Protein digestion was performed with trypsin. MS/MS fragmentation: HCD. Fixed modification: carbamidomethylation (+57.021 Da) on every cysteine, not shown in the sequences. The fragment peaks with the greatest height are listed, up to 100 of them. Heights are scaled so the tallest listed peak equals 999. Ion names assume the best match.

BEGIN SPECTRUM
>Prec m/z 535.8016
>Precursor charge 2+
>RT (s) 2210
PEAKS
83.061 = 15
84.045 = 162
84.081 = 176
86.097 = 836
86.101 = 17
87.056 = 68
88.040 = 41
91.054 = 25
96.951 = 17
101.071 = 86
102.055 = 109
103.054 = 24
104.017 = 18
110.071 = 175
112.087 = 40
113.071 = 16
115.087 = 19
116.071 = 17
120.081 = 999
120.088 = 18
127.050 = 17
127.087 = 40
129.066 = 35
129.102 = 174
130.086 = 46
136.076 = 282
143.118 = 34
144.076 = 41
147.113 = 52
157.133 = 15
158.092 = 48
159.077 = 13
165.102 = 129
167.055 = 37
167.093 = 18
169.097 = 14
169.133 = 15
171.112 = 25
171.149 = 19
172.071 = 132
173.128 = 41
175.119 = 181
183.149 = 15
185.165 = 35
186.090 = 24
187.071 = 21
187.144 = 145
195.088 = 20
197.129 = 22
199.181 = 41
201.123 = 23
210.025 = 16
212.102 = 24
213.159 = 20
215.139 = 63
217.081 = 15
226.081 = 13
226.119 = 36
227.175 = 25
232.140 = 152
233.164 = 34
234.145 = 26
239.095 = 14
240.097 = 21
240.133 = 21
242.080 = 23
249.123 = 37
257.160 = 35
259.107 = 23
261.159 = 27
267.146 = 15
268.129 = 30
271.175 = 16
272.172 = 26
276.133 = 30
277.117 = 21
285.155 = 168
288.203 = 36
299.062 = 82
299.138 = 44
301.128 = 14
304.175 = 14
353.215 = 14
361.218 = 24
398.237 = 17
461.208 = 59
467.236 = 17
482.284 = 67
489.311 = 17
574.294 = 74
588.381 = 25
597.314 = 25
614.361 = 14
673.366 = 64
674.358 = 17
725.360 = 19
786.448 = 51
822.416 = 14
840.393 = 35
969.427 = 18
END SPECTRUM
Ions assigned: {"175.119": "y1", "232.140": "y2", "461.208": "y5", "574.294": "y6", "673.366": "y7", "786.448": "y8", "172.071": "b2", "285.155": "b3", "398.237": "b4", "158.092": "y1-NH3", "267.146": "b3-H2O", "268.129": "b3-NH3", "87.056": "a1", "144.076": "a2", "257.160": "a3", "86.097": "L/I immonium", "88.040": "D immonium", "112.087": "R-NH3 immonium"}
Peptide candidates:
#1 NGLLVLGGDGR, almost certain, 99%
Mods: none
Elemental formula: C45H79N15O15
Error: +0.6 ppm
Intensity explained: 32%
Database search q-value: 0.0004
Precursor neutral mass: 1069.589 Da
Order taken from the database: N1-G2, G7-D9